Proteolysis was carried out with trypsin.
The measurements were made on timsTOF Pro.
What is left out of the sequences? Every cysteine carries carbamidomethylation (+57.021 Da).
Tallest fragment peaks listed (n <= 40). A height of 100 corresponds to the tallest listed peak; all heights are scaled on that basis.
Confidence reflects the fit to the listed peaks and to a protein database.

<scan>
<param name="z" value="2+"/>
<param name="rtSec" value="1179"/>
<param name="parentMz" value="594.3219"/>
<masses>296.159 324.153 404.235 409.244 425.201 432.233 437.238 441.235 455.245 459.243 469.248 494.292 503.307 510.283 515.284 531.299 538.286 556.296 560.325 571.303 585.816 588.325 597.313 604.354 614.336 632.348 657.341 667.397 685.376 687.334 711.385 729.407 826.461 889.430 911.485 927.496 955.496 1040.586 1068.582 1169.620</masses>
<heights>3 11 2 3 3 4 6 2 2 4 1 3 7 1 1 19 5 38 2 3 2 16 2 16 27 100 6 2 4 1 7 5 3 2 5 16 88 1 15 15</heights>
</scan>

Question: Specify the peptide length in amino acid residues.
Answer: 11 amino acid residues.

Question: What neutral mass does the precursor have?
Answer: Using (m/z − 1.00728) × 2, the mass is 1186.629 Da.

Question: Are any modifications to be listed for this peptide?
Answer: Modifications to report: none.

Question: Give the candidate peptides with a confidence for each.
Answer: {"RGFAVTPPELT": "99%"}

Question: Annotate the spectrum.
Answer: 296.159: internal-TPP; 324.153: internal-PPE; 425.201: internal-TPPE; 432.233: b4; 437.238: internal-PPEL; 441.235: y4-H2O; 459.243: y4; 469.248: b9-H2O++; 503.307: a5; 531.299: b5; 538.286: y5-H2O; 556.296: y5; 585.816: p-NH3++; 604.354: a6; 614.336: b6-H2O; 632.348: b6; 657.341: y6; 711.385: b7-H2O; 729.407: b7; 826.461: b8; 927.496: a9; 955.496: b9; 1040.586: a10; 1068.582: b10

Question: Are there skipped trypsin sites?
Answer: 1 in total, after R1.

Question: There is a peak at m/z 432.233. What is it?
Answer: The peak at m/z 432.233 is assigned to b4, which represents the first 4 residues (RGFA), charge 1+.

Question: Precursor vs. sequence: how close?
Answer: theoretical_mz=594.3246; error=-4.5 ppm.

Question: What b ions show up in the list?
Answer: b4, b5, b6, b7, b8, b9 and b10.